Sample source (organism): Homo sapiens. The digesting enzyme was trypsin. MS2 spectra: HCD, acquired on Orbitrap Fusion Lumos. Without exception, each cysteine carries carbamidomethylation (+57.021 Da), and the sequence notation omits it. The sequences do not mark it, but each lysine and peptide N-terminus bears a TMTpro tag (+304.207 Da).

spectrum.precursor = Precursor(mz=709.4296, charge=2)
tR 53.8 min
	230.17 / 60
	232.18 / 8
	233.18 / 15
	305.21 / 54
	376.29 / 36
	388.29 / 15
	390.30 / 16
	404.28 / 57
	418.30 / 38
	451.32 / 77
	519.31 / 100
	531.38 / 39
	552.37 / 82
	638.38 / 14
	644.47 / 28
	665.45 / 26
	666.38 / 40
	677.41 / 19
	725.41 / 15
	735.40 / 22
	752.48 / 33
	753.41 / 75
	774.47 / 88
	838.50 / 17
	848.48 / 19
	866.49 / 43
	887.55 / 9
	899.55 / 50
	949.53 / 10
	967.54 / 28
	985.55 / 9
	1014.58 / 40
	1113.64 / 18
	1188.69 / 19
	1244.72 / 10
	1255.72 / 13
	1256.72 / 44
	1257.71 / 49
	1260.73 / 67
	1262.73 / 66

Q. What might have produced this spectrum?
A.
- VDFSITK, probability 99%

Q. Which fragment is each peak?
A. b2 at 519.31, y2 at 552.37, y1 at 451.32, b4 at 753.41, b1 at 404.28, whole tag at 305.21, y5 at 899.55, b5 at 866.49, b3 at 666.38, y6 at 1014.58, a1 at 376.29, y4 at 752.48, b6 at 967.54, y3 at 665.45, b4-H2O at 735.40, b5-H2O at 848.48, a5 at 838.50, a4 at 725.41, a3 at 638.38, b6-H2O at 949.53

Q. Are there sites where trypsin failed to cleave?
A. The peptide contains none.

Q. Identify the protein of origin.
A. Transformer-2 protein homolog beta (TRA2B, P62995), residues 191 to 197.

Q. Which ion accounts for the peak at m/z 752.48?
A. The peak at m/z 752.48 comes from y4, that is, the last 4 residues (SITK), charge 1+.